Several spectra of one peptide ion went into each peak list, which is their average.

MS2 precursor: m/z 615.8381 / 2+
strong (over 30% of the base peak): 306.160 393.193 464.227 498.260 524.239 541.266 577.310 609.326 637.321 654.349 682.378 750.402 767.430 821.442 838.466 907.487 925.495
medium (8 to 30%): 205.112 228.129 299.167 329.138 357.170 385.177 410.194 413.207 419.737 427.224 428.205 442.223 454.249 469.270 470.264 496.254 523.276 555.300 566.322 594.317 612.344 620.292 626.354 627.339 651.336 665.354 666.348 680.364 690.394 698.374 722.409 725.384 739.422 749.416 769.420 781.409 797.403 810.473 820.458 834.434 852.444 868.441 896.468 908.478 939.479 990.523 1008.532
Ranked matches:
1. GVAANQLLASTSV (confidence 99%)
Mods: none
Elemental formula: C52H91N15O19
Theoretical neutral mass: 1229.6616 Da
Share of listed intensity explained: 59%
Backbone bonds with an ion: 9 of 12
Assignments:
- y2, 205.11
- y3, 306.16
- y4, 393.19
- y5, 464.23
- y6, 577.31
- y7, 690.39
- b3, 228.13
- b4, 299.17
- b5, 413.21
- b6, 541.27
- b7, 654.35
- b8, 767.43
- b9, 838.47
- b10, 925.50
- b6-17, 524.24
- b7-17, 637.32
- b8-18, 749.42
- b8-17, 750.40
- b9-18, 820.46
- b9-17, 821.44
- b10-18, 907.49
- b10-17, 908.48
- b11-18, 1008.53
- a7, 626.35
- a9, 810.47
- int AANQ, 385.18
- int ANQL, 427.22
- int NQLL, 469.27

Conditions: Derived from Zea mays. The spectra were recorded with CID fragmentation.